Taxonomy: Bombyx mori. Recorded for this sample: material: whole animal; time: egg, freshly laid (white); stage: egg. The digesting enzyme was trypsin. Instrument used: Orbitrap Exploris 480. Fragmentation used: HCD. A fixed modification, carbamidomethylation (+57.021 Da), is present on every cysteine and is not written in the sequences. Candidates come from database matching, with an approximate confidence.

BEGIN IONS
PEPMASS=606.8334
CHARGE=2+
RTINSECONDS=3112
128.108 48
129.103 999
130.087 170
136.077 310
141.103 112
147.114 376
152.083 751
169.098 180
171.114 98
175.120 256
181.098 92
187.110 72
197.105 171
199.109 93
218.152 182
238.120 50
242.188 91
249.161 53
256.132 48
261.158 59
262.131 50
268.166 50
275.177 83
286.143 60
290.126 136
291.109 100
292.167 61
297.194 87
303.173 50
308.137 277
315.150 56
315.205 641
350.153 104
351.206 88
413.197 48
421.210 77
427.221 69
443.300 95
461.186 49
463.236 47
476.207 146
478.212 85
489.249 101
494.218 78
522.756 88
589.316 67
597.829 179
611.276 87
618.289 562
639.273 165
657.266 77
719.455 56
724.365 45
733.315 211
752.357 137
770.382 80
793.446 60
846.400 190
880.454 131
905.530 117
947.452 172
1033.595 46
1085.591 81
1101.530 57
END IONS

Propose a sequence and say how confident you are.
(ac)-HQWYLKPAK
Confidence: 0.90
Runners-up: nothing close

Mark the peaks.
147.114 y1; 218.152 y2; 315.205 y3; 443.300 y4; 719.455 y6; 905.530 y7; 1033.595 y8; 308.137 b2; 494.218 b3; 129.103 y1-H2O; 130.087 y1-NH3; 297.194 y3-H2O; 290.126 b2-H2O; 291.109 b2-NH3; 476.207 b3-H2O; 639.273 b4-H2O; 752.357 b5-H2O; 880.454 b6-H2O; 152.083 a1; 597.829 precursor-H2O^2; 141.103 int(PA-CO); 169.098 int(PA); 242.188 int(LK); 315.150 int(QW); 350.153 int(WY); 463.236 int(WYL); 478.212 int(QWY); 136.077 imm(Y)

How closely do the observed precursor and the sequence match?
The calculated m/z is 606.8298, so the error is +5.9 ppm.

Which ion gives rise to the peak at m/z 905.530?
That's y7 at m/z 905.530, in other words the last 7 residues (WYLKPAK), charge 1+.

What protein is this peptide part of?
30K protein 8 (100146102, H9J4M4), residues 200 to 208 (not unique: other genes encoding it, 1).

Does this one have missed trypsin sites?
Zero missed sites.